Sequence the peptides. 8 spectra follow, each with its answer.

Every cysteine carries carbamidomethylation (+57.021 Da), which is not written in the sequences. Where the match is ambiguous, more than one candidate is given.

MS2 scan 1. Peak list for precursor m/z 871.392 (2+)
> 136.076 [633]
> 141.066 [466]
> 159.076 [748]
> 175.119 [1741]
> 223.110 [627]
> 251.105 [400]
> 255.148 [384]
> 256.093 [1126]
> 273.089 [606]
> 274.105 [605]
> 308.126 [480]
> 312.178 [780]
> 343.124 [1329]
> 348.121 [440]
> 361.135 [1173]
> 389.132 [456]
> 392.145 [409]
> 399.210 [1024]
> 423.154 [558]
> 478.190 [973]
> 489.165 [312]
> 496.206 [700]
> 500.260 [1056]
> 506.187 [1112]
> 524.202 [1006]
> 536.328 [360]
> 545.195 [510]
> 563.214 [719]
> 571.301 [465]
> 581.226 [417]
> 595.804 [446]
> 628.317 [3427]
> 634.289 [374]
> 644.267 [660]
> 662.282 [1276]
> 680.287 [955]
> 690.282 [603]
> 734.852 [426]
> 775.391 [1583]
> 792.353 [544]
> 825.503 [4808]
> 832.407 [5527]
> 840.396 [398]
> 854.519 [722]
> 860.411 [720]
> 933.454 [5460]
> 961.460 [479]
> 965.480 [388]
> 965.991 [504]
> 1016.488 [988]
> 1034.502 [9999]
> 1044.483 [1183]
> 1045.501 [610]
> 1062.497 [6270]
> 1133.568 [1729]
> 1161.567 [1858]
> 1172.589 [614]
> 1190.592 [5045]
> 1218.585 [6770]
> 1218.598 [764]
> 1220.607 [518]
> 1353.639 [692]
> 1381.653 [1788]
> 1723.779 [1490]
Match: GTDSYGVT[+27.9949]TGFGATSHR, 85%; GTDSYGVTT[+27.9949]GFGATSHR, 5%
These differ only in where the modification sits.
PTMs: formylation on T8; Theoretical neutral mass: 1740.7703 Da; Matched intensity: 59%; Residues whose order the peaks leave open: G1-T2
Fragment annotation, taking the likeliest candidate: 175.119 = y1 | 312.178 = y2 | 399.210 = y3 | 500.260 = y4 | 571.301 = y5 | 628.317 = y6 | 775.391 = y7 | 832.407 = y8 | 933.454 = y9 | 1062.497 = y10 | 1161.567 = y11 | 1218.585 = y12 | 1381.653 = y13 | 734.852 = y14++ | 792.353 = y15++ | 159.076 = b2 | 274.105 = b3 | 361.135 = b4 | 524.202 = b5 | 581.226 = b6 | 680.287 = b7 | 1044.483 = y10-H2O | 141.066 = b2-H2O | 256.093 = b3-H2O | 343.124 = b4-H2O | 506.187 = b5-H2O | 563.214 = b6-H2O | 662.282 = b7-H2O | 496.206 = a5 | 223.110 = internal SY-CO | 251.105 = internal SY | 308.126 = internal SYG | 423.154 = internal DSYG | 136.076 = imm(Y)

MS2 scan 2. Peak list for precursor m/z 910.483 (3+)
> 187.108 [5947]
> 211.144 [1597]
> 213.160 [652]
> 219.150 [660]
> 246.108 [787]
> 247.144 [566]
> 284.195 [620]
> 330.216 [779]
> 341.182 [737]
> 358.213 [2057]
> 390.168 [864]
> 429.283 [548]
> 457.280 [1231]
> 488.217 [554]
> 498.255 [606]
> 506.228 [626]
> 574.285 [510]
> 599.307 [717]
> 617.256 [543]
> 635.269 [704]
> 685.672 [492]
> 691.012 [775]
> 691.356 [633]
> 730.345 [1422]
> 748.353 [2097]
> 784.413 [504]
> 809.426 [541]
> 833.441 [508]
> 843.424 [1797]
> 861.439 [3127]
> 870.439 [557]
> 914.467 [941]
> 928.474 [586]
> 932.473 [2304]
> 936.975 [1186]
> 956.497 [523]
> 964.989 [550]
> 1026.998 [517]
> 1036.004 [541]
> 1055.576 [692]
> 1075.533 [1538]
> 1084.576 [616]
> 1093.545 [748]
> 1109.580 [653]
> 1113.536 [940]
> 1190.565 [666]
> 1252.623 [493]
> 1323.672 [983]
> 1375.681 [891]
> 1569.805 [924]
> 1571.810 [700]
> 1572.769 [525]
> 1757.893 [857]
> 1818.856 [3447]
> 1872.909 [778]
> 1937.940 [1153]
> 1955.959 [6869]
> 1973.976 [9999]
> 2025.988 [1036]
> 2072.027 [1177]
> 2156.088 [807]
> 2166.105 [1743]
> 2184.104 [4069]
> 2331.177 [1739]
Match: SGTIM[+15.9949]ELLAE[+14.0157]DGKPVSVDTPLFVIAP, 90%
PTMs: oxidation on M5 and methylation on E10; Theoretical neutral mass: 2728.4245 Da; Matched intensity: 76%; Residues whose order the peaks leave open: S1-T3, I4-M5, G12-K13, P14-V15, S16-V17, V23-I24, A25-P26
Fragment annotation: 187.108 = y2 | 246.108 = b3 | 506.228 = b5 | 635.269 = b6 | 748.353 = b7 | 861.439 = b8 | 932.473 = b9 | 1075.533 = b10 | 1190.565 = b11 | 1375.681 = b13 | 1571.810 = b15 | 1757.893 = b17 | 1872.909 = b18 | 936.975 = b18++ | 1973.976 = b19 | 1036.004 = b20++ | 2184.104 = b21 | 2331.177 = b22 | 341.182 = b4-H2O | 488.217 = b5-H2O | 617.256 = b6-H2O | 730.345 = b7-H2O | 843.424 = b8-H2O | 914.467 = b9-H2O | 870.439 = b17-H2O++ | 1955.959 = b19-H2O | 1026.998 = b20-H2O++ | 2166.105 = b21-H2O | 833.441 = a8 | 211.144 = internal PL | 213.160 = internal VI | 219.150 = internal FV-CO | 247.144 = internal FV | 284.195 = internal VIA | 358.213 = internal PLF | 390.168 = internal IM[+15.9949]E | 457.280 = internal PLFV | 498.255 = internal PVSVD | 599.307 = internal PVSVDT

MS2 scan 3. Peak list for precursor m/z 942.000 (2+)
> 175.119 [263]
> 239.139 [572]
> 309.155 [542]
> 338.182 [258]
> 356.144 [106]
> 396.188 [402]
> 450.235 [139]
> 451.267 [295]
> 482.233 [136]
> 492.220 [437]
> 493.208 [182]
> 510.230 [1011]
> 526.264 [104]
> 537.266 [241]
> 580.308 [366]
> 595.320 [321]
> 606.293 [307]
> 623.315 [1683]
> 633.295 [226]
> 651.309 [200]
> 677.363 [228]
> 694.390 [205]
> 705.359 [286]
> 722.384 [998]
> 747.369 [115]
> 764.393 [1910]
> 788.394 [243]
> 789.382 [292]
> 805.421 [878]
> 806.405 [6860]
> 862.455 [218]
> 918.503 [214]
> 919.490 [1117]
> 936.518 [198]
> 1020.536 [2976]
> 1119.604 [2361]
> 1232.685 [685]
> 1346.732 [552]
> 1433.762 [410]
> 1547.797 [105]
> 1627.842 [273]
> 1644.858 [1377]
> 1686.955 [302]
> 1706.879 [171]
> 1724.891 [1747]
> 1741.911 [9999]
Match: [+27.9949]-IPPNSNLVTIPEEIYR, 85%
PTMs: formylation on the N-terminus; Theoretical neutral mass: 1881.9836 Da; Matched intensity: 89%; Residues whose order the peaks leave open: P11-E12
Fragment annotation: 175.119 = y1 | 338.182 = y2 | 451.267 = y3 | 580.308 = y4 | 806.405 = y6 | 919.490 = y7 | 1020.536 = y8 | 1119.604 = y9 | 1232.685 = y10 | 1346.732 = y11 | 1433.762 = y12 | 1547.797 = y13 | 1644.858 = y14 | 1741.911 = y15 | 239.139 = b2 | 450.235 = b4 | 537.266 = b5 | 651.309 = b6 | 764.393 = b7 | 788.394 = y6-H2O | 789.382 = y6-NH3 | 1627.842 = y14-NH3 | 1724.891 = y15-NH3 | 862.455 = y15-H2O++ | 633.295 = b6-H2O | 747.369 = b7-NH3 | 623.315 = a6 | 309.155 = internal PPN | 356.144 = internal PEE | 396.188 = internal PPNS | 510.230 = internal PPNSN | 526.264 = internal PNSNL

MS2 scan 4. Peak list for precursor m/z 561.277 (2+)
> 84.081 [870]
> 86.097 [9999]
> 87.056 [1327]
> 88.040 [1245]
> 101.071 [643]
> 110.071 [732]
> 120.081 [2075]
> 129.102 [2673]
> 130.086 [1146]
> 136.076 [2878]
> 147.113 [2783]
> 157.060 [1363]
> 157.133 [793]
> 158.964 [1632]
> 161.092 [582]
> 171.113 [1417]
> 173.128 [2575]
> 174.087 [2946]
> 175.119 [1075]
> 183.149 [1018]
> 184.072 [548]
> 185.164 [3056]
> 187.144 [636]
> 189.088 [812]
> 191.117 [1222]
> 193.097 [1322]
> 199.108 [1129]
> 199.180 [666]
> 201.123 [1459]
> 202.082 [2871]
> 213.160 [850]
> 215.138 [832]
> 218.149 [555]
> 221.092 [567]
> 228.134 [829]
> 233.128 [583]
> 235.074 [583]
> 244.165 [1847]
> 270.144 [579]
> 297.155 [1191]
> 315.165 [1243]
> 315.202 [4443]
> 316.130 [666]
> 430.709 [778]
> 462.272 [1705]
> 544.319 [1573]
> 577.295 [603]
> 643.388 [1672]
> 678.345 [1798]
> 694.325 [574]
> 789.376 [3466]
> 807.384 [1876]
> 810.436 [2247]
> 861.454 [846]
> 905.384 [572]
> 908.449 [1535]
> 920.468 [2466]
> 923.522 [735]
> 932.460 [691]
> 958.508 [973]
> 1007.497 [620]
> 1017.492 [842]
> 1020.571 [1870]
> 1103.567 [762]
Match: NSLT[+27.9949]TDFPAK, 85%
PTMs: formylation on T4; Theoretical neutral mass: 1120.5401 Da; Matched intensity: 52%; Residues whose order the peaks leave open: none
Fragment annotation: 147.113 = y1 | 218.149 = y2 | 315.202 = y3 | 462.272 = y4 | 577.295 = y5 | 678.345 = y6 | 807.384 = y7 | 920.468 = y8 | 1007.497 = y9 | 202.082 = b2 | 315.165 = b3 | 129.102 = y1-H2O | 130.086 = y1-NH3 | 201.123 = y2-NH3 | 789.376 = y7-H2O | 184.072 = b2-H2O | 297.155 = b3-H2O | 87.056 = a1 | 174.087 = a2 | 84.081 = imm(K-NH3) | 86.097 = imm(L/I) | 88.040 = imm(D) | 120.081 = imm(F)

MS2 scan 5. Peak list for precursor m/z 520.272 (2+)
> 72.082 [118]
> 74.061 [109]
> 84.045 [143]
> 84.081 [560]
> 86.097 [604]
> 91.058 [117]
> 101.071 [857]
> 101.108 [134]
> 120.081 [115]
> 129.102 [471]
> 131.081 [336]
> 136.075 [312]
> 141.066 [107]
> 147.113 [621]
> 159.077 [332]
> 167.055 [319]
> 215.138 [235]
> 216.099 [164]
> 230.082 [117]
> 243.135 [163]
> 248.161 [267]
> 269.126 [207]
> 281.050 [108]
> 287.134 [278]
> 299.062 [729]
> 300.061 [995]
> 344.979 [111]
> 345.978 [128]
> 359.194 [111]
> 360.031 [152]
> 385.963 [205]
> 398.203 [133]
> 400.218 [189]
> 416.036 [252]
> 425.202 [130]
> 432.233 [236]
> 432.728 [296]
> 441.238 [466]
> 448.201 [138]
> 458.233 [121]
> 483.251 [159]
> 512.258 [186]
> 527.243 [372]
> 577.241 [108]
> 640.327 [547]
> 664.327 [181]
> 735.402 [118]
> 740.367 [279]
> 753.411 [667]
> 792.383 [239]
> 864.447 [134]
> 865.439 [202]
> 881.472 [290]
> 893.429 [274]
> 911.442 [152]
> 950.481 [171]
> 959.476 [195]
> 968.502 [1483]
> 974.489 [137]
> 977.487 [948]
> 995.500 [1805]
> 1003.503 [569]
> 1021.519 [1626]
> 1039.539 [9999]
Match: ASQLLEQTK and a sodium ion in place of a proton (+21.982 Da), position not fixed by the fragments, 90%
Fragment annotation: 147.113 = y1 | 248.161 = y2 | 527.243 = y4 | 640.327 = y5 | 753.411 = y6 | 881.472 = y7 | 441.238 = y7++ | 968.502 = y8 | 159.077 = b2 | 287.134 = b3 | 400.218 = b4 | 664.327 = b6 | 792.383 = b7 | 893.429 = b8 | 129.102 = y1-H2O | 359.194 = y3-NH3 | 735.402 = y6-H2O | 864.447 = y7-NH3 | 432.233 = y7-H2O++ | 432.728 = y7-NH3++ | 141.066 = b2-H2O | 269.126 = b3-H2O | 131.081 = a2 | 865.439 = a8 | 1039.539 = precursor | 74.061 = imm(T) | 84.045 = imm(Q-NH3) | 84.081 = imm(K-NH3) | 86.097 = imm(L/I) | 101.071 = imm(Q) | 101.108 = imm(K)

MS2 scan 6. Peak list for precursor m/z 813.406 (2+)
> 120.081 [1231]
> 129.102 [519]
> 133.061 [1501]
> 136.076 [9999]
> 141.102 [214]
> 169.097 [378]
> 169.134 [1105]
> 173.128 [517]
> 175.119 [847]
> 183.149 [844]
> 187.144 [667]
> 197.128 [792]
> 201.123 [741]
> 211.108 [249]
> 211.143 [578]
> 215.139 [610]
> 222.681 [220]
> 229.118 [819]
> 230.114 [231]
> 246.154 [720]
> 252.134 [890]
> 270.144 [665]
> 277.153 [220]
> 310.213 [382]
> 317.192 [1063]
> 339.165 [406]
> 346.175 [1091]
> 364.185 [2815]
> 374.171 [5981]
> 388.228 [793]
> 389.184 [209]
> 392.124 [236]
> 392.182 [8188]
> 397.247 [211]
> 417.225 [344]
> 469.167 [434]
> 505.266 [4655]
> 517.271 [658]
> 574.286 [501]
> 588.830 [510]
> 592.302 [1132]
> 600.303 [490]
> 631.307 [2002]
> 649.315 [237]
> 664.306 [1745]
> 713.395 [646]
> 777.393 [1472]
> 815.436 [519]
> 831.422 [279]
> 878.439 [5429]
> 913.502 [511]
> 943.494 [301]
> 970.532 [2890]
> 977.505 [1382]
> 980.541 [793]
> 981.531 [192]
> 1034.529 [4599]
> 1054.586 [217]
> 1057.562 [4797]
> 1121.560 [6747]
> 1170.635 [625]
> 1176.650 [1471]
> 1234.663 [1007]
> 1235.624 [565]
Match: [+27.9949]-LSYLSGVTIM[+15.9949]EAAAR, 85%; LS[+27.9949]YLSGVTIM[+15.9949]EAAAR, 5%
These differ only in where the modification sits.
PTMs: formylation on the N-terminus and oxidation on M10; Theoretical neutral mass: 1624.8131 Da; Matched intensity: 80%; Residues whose order the peaks leave open: L1-S2
Fragment annotation, taking the likeliest candidate: 175.119 = y1 | 246.154 = y2 | 317.192 = y3 | 388.228 = y4 | 517.271 = y5 | 664.306 = y6 | 777.393 = y7 | 878.439 = y8 | 977.505 = y9 | 1034.529 = y10 | 1121.560 = y11 | 1234.663 = y12 | 229.118 = b2 | 392.182 = b3 | 505.266 = b4 | 592.302 = b5 | 649.315 = b6 | 713.395 = y7-CH4SO | 970.532 = y10-CH4SO | 1057.562 = y11-CH4SO | 211.108 = b2-H2O | 374.171 = b3-H2O | 574.286 = b5-H2O | 631.307 = b6-H2O | 831.422 = b8-H2O | 201.123 = a2 | 364.185 = a3 | 187.144 = internal TI-CO | 197.128 = internal TI-H2O | 215.139 = internal TI | 277.153 = internal YL | 136.076 = imm(Y)

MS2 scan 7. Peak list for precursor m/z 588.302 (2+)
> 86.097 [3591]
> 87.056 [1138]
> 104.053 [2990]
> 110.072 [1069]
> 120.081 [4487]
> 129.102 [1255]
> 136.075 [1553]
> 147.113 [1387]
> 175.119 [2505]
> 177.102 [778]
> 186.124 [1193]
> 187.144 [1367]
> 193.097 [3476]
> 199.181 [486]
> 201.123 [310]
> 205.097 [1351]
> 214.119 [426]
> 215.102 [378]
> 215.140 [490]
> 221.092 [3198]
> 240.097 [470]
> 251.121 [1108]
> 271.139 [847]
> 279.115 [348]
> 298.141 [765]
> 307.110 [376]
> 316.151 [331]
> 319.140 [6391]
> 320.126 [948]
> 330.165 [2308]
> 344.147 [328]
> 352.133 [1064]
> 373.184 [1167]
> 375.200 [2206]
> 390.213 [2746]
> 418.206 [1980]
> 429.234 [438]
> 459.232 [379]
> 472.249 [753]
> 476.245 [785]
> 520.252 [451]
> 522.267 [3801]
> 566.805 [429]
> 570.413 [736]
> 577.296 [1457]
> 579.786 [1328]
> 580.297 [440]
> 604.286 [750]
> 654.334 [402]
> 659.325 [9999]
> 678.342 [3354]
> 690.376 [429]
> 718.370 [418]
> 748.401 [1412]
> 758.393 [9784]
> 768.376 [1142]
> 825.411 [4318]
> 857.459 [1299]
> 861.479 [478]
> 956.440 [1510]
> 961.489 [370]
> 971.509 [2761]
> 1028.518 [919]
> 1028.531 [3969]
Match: FGNVVHFGE[+14.0157]R, 90%
PTMs: methylation on E9; Theoretical neutral mass: 1174.5883 Da; Matched intensity: 57%; Residues whose order the peaks leave open: G8-E9
Fragment annotation: 175.119 = y1 | 375.200 = y3 | 522.267 = y4 | 659.325 = y5 | 330.165 = y5++ | 758.393 = y6 | 857.459 = y7 | 429.234 = y7++ | 971.509 = y8 | 1028.531 = y9 | 205.097 = b2 | 319.140 = b3 | 418.206 = b4 | 654.334 = b6 | 177.102 = a2 | 390.213 = a4 | 579.786 = precursor-NH3++ | 186.124 = internal NV-CO | 214.119 = internal NV | 271.139 = internal GNV | 87.056 = imm(N) | 110.072 = imm(H) | 120.081 = imm(F)

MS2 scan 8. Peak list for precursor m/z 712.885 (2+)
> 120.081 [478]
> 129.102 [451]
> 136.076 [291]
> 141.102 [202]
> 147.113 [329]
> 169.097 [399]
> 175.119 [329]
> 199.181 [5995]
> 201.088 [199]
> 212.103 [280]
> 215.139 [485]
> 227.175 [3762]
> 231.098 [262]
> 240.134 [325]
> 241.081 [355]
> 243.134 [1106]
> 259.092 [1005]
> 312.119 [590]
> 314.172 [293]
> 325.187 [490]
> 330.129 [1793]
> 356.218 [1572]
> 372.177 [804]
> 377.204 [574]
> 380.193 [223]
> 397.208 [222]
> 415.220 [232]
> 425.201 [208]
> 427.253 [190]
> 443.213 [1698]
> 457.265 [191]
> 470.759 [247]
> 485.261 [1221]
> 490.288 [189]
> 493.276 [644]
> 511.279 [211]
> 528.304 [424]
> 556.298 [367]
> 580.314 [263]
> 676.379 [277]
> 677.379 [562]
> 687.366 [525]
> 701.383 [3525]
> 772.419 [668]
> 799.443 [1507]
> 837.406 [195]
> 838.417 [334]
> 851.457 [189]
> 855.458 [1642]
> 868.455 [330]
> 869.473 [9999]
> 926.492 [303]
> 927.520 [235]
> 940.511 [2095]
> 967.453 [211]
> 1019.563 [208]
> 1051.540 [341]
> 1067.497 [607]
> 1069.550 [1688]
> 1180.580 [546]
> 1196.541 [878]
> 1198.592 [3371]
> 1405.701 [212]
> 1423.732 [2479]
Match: IIEEAPAPNISE[+14.0157]K, 90%
PTMs: methylation on E12; Theoretical neutral mass: 1423.7559 Da; Matched intensity: 79%; Residues whose order the peaks leave open: P8-N9, S11-E12
Fragment annotation: 147.113 = y1 | 377.204 = y3 | 490.288 = y4 | 701.383 = y6 | 772.419 = y7 | 869.473 = y8 | 940.511 = y9 | 470.759 = y9++ | 1069.550 = y10 | 1198.592 = y11 | 227.175 = b2 | 356.218 = b3 | 485.261 = b4 | 556.298 = b5 | 129.102 = y1-H2O | 851.457 = y8-H2O | 1051.540 = y10-H2O | 1180.580 = y11-H2O | 199.181 = a2 | 457.265 = a4 | 528.304 = a5 | 141.102 = internal AP-CO | 169.097 = internal AP | 201.088 = internal EA | 212.103 = internal PN | 215.139 = internal IE-CO | 231.098 = internal SE[+14.0157] | 240.134 = internal APA | 241.081 = internal EE-H2O | 243.134 = internal IE | 259.092 = internal EE | 312.119 = internal EEA-H2O | 325.187 = internal PNI | 330.129 = internal EEA | 372.177 = internal IEE | 380.193 = internal PAPN | 443.213 = internal IEEA | 493.276 = internal PAPNI

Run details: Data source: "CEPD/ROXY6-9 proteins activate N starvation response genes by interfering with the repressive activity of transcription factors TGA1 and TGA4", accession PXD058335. Source organism: Arabidopsis thaliana. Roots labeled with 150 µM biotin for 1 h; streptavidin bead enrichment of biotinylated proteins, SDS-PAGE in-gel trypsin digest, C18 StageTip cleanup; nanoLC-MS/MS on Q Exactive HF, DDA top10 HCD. The proteins underwent trypsin digestion. Which instrument? Q Exactive HF. Processing: isotope clusters collapsed and converted to charge 1; other peaks left as measured.